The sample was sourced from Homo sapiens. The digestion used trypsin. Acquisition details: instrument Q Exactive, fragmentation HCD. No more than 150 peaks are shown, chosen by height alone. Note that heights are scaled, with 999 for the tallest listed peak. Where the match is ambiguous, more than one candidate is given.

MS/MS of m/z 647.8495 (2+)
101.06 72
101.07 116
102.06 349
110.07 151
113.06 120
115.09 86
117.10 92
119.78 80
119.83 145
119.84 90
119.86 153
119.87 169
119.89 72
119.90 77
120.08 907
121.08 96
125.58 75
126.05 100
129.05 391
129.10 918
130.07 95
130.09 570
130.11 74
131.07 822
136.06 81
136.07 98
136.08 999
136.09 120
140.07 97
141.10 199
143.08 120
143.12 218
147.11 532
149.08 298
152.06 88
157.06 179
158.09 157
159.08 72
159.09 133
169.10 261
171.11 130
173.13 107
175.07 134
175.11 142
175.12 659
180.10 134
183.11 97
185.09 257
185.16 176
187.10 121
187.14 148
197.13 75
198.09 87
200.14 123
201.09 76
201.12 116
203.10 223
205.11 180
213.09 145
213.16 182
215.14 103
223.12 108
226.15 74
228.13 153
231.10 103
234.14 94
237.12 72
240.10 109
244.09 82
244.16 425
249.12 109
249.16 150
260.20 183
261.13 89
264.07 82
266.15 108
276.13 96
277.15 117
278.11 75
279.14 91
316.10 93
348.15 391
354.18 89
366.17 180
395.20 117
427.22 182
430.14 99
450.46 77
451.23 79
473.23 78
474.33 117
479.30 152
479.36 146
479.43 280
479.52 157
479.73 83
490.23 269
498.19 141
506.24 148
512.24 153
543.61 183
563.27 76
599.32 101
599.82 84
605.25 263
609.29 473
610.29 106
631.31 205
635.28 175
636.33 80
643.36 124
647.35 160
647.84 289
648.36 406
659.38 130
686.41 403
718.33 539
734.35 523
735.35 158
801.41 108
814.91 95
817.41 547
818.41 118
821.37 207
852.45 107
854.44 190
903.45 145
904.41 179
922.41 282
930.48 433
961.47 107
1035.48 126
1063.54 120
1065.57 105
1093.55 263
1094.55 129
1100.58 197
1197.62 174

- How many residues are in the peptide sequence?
  The peptide has 12 residues.

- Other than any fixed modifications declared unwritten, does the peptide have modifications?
  The answer is no.

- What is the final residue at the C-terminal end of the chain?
  It is lysine (K).

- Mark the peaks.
  102.06 = immonium E; 129.10 = y1-H2O; 130.09 = y1-NH3; 130.11 = y1-H2O iso1; 147.11 = y1; 260.20 = y2; 266.15 = b3; 395.20 = b4; 474.33 = y4; 599.32 = y11++; 609.29 = b6; 610.29 = b6 iso1; 647.84 = precursor++; 686.41 = y6; 821.37 = b8; 904.41 = b9-H2O; 922.41 = b9; 1035.48 = b10; 1100.58 = y10; 1197.62 = y11

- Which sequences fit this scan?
  1. PPAEVDPDTILK (0.99)

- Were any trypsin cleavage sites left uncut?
  No missed sites.

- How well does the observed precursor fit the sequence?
  Since the calculated m/z is 647.8481, the error works out to +2.2 ppm.